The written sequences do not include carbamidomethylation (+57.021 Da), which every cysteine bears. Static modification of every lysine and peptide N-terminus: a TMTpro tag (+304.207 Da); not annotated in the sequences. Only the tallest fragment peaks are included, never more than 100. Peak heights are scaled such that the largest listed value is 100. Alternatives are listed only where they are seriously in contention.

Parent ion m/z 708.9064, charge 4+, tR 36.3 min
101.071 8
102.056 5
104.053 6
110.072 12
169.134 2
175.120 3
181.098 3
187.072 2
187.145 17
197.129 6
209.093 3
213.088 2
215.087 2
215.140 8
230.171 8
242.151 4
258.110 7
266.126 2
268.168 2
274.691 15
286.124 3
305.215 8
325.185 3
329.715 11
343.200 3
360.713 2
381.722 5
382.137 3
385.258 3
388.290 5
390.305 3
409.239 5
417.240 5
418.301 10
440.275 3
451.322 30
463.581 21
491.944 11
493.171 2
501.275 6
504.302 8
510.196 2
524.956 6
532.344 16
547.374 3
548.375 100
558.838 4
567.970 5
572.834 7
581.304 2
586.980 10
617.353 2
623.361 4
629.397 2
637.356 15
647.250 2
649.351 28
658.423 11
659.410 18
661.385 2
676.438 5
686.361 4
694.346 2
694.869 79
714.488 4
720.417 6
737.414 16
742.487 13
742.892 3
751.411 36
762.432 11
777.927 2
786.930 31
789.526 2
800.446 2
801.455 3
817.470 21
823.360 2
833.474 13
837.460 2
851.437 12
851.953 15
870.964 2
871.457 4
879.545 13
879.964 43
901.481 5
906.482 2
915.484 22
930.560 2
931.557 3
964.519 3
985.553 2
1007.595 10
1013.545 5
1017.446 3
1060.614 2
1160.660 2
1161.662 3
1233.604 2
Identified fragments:
451.32: y1
548.38: y2
274.69: y2++
676.44: y3
789.53: y4
418.30: b1
532.34: b2
629.40: b3
742.49: b4
879.55: b5
440.28: b5++
1007.60: b6
504.30: b6++
572.83: b7++
637.36: b8++
694.87: b9++
463.58: b9+++
751.41: b10++
501.28: b10+++
786.93: b11++
524.96: b11+++
567.97: b12+++
879.96: b13++
586.98: b13+++
915.48: b14++
658.42: y3-H2O
659.41: y3-NH3
686.36: b9-NH3++
742.89: b10-NH3++
777.93: b11-H2O++
870.96: b13-H2O++
871.46: b13-NH3++
906.48: b14-H2O++
1013.55: b16-H2O++
390.31: a1
714.49: a4
187.07: int. EG
187.15: int. IT-CO
197.13: int. IT-H2O
215.14: int. IT
242.15: int. IQ
258.11: int. AEG
266.13: int. HQ
343.20: int. TIQ
382.14: int. HED
510.20: int. QHED
101.07: imm. Q
102.06: imm. E
110.07: imm. H
305.22: cleaved tag
Candidate sequences:
* INPLHQHEDIAEGAITIQPK, probability 0.99
Calculated mass: 2831.5791 Da
Matched intensity: 71%
Source protein: Metabotropic glutamate receptor 7 (Grm7, Q68ED2)
Location: 320-339
Measured neutral mass: 2831.596 Da
Likely interfering peptide: AASDIAMTELPPTHPIR, 3+, precursor 708.72. Ions: y1 175.12, y3 385.26, y5 623.36, b4 649.35, y6 720.42, b5 762.43, y7 817.47, b6 833.47, y8 930.56, b7 964.52

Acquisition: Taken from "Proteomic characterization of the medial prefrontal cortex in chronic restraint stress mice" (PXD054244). The sample analysed here came from Mus musculus. Sample conditions: material: medial prefrontal cortex. Proteins were cut into peptides with trypsin. MS instrument: Orbitrap Fusion Lumos.